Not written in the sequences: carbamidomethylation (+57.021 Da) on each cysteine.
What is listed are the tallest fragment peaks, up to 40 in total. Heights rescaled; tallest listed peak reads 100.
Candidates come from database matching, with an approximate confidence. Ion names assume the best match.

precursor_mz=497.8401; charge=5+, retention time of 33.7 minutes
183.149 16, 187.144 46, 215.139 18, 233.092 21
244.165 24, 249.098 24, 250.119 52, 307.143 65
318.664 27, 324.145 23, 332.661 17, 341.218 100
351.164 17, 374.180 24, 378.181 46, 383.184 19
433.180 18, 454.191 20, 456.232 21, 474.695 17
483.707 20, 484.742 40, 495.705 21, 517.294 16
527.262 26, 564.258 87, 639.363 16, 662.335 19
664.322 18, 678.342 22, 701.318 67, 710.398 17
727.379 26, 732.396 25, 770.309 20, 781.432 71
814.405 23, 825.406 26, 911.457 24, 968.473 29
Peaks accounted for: 250.119 is a2 | 307.143 is y2 | 351.164 is y5^2 | 378.181 is y3 | 456.232 is y7^2 | 484.742 is y8^2 | 564.258 is y4 | 701.318 is y5 | 814.405 is y6 | 911.457 is y7 | 968.473 is y8
Possible peptides: {"NYGSRPEHTVTSSTGPLHWACK": "fairly confident, 90%"}
Modifications: only the fixed ones | Mass error: +1.5 ppm | Explained intensity: 38% | Backbone bonds with an ion: 7 of 21 | Residues whose order the peaks leave open: N1-T14, C21-K22

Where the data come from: The biological material was derived from Leishmania mexicana MHOM/GT/2001/U1103. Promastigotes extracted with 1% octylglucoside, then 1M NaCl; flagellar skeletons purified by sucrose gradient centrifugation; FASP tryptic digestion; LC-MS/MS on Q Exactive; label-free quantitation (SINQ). Experimental condition: strain: MHOM/GT/2001/U1103 Cas9 T7; material: flagellar skeletons (axonemes) of promastigotes; genotype: parental (Cas9 T7); extract: detergent- and salt-insoluble flagellar skeleton fraction. The protease used was trypsin. MS instrument: Q Exactive | fragmentation: HCD.